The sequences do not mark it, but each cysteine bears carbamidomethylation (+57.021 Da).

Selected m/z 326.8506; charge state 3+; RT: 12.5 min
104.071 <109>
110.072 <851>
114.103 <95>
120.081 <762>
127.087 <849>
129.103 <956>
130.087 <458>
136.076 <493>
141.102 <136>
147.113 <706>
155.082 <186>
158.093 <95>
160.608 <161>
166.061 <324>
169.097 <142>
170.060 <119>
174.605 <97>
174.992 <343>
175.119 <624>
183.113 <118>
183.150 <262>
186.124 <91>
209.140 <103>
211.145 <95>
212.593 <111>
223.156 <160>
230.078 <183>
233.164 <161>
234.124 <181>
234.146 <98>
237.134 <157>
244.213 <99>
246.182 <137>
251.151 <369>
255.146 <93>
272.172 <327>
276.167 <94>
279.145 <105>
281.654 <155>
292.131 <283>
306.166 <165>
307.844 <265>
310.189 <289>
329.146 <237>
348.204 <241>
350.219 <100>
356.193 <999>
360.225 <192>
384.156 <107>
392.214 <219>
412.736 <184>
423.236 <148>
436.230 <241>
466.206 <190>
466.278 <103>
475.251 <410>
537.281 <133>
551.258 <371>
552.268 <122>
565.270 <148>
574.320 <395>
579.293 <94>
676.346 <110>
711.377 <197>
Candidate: GPIHVDNVK
Estimated confidence: 99%
PTMs: none; Elemental formula: C43H71N13O13; Monoisotopic mass: 977.5294 Da; Mass error: +0.6 ppm; Backbone bonds with an ion: 8 of 8; Protein match: Neurotrypsin (PRSS12, P56730); Location: 560-568; Species: Homo sapiens; Precursor neutral mass: 977.530 Da; Order not fixed by the main ion series: none
Identified fragments: 110.072 [imm(H)] | 127.087 [a2] | 129.103 [y1-H2O] | 130.087 [y1-NH3] | 147.113 [y1] | 155.082 [b2] | 246.182 [y2] | 307.844 [y8+++] | 329.146 [VDN internal] | 348.204 [PIH internal] | 350.219 [IHV internal] | 356.193 [y6++] | 360.225 [y3] | 412.736 [y7++] | 466.206 [HVDN internal] | 475.251 [y4] | 574.320 [y5] | 676.346 [PIHVDN internal] | 711.377 [y6]

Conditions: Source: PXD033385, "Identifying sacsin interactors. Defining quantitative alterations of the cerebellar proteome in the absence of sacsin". The study covers Homo sapiens and Mus musculus. Sample conditions: strain: SH-SY5Y; material: SH-SY5Y cells differentiated into neurons; genotype: SACS knockout; treatment: anti-sacsin immunoprecipitation; extract: sacsin immunoprecipitation eluate; method: Q Exactive HF. Protein digestion was performed with trypsin. MS/MS fragmentation: HCD.